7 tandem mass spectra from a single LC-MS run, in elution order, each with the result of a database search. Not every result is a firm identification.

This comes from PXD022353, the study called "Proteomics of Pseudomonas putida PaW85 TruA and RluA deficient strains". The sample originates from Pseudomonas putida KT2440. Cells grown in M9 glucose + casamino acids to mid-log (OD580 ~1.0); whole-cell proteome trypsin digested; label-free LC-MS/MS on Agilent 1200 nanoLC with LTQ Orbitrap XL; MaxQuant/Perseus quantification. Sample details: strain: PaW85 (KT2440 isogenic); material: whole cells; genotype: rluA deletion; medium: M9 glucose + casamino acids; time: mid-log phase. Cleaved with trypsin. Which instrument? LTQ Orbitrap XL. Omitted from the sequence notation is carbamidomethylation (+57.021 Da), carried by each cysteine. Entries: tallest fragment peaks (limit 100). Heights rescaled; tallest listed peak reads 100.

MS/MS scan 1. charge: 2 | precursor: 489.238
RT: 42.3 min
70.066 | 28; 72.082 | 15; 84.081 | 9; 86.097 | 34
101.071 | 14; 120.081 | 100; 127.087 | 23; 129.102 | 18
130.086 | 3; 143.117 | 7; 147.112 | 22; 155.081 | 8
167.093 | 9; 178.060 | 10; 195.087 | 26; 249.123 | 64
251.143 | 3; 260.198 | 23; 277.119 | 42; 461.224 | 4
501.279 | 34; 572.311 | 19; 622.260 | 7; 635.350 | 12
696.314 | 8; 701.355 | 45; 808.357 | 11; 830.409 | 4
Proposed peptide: FEEAPTQR
How sure: leaning, 80%
Not ruled out: none
Peak assignments: {"immonium P": 70.066, "immonium Q": 101.071, "immonium F": 120.081, "a2": 249.123, "y4++": 251.143, "b2": 277.119, "y4": 501.279, "y5": 572.311, "y6": 701.355, "y7": 830.409}

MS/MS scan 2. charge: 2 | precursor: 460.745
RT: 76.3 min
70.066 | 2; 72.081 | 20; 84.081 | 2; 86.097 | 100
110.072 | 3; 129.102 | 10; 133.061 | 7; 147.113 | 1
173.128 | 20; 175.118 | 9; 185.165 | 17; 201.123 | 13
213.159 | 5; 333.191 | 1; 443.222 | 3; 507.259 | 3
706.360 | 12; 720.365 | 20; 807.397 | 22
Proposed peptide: LSGGVSSWK
How sure: fairly confident, 90%
Not ruled out: none
Modifications: none
Order taken from the database: G3-V5
Peak assignments: {"immonium V": 72.081, "immonium K-NH3": 84.081, "immonium L/I": 86.097, "y1-H2O": 129.102, "y1": 147.113, "a2": 173.128, "b2": 201.123, "y2": 333.191, "y4": 507.259, "y7": 720.365, "y8": 807.397}

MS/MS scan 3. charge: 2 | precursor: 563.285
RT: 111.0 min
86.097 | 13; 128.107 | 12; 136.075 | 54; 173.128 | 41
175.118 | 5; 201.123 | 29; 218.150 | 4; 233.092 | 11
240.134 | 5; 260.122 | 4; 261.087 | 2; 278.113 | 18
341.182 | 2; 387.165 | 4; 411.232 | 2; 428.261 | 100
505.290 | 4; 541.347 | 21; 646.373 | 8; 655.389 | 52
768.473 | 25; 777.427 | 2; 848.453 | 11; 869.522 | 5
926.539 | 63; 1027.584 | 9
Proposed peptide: YNAMDTLVAK
How sure: fairly confident, 85%
Not ruled out: none
Modifications: none
Order taken from the database: Y1-N2, D5-V8, A9-K10
Peak assignments: {"immonium L/I": 86.097, "immonium Y": 136.075, "y2-NH3": 201.123, "y2": 218.150, "b2-NH3": 261.087, "b2": 278.113, "y6": 646.373, "y7": 777.427, "y8": 848.453}
Further peaks fit a co-eluting peptide: VTGTLNIPVGR (2+), giving y1 175.118, y4 428.261, y5 541.347, y6 655.389, y7 768.473, y8 869.522, y9 926.539, y10 1027.584

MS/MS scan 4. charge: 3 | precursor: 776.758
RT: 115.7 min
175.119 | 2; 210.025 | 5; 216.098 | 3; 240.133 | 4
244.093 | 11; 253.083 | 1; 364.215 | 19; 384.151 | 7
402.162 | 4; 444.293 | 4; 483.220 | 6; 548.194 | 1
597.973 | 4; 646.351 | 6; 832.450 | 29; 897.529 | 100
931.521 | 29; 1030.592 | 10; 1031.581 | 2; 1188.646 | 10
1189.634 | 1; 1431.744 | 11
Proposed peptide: unidentified

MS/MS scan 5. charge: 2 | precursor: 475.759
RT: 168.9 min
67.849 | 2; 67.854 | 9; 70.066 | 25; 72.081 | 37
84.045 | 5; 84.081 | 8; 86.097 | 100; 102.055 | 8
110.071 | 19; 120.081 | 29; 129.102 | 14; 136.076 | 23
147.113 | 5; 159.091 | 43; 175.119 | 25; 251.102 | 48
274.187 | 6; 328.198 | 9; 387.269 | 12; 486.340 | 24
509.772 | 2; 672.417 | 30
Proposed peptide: DYWVLVR
How sure: fairly confident, 95%
Not ruled out: none
Modifications: none
Order taken from the database: D1-Y2
Peak assignments: {"immonium V": 72.081, "immonium L/I": 86.097, "immonium Y": 136.076, "immonium W": 159.091, "y1": 175.119, "a2": 251.102, "y2": 274.187, "y5-NH3++": 328.198, "y3": 387.269, "y4": 486.340, "y5": 672.417}

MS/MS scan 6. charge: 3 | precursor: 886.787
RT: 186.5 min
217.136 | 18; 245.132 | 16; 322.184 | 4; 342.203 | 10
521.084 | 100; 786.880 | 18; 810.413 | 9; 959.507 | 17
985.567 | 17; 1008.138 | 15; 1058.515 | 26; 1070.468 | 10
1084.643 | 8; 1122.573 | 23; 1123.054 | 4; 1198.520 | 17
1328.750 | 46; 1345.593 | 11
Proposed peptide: none found

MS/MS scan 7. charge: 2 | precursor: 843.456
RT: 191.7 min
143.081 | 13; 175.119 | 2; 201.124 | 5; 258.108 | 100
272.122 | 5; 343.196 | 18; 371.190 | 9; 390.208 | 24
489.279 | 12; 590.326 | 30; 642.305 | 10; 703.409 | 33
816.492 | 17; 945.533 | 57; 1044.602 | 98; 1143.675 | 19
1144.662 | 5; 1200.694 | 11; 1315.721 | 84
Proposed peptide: EAGIDRPSQVTMLLR
How sure: leaning, 75%
Not ruled out: none
Peak assignments: {"y1": 175.119, "internal VT": 201.124, "b3": 258.108, "a4": 343.196, "b4": 371.190, "y9": 1044.602, "y10": 1200.694, "y11": 1315.721}